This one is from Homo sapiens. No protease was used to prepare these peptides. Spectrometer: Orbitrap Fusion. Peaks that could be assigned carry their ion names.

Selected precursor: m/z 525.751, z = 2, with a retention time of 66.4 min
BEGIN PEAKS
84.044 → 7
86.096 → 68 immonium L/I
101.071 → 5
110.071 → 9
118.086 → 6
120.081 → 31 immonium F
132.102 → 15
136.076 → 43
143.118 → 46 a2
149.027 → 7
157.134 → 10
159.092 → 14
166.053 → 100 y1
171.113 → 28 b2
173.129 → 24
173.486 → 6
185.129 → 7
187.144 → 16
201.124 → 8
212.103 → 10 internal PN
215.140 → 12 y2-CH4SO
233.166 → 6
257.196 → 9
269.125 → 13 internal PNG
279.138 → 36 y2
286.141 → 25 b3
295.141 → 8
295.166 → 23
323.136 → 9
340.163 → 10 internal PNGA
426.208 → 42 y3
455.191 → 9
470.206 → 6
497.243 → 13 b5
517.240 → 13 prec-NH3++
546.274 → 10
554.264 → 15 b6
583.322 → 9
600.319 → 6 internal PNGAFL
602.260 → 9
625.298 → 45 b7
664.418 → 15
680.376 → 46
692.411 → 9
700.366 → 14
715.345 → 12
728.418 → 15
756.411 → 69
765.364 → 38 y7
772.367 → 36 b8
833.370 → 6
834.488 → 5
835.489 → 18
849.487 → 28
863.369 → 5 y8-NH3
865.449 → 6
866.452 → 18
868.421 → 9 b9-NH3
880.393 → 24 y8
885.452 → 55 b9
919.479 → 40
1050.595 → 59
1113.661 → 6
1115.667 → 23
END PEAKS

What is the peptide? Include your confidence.
AVDPNGAFLM(+15.99) (prob. 99%)

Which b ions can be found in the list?
b2, b3, b5, b6, b7, b8 and b9.

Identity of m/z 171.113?
The peak at m/z 171.113 is assigned to b2, which represents the first 2 residues (AV), charge 1+.

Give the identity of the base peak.
m/z 166.053, ion y1, the last residue (M), charge 1+.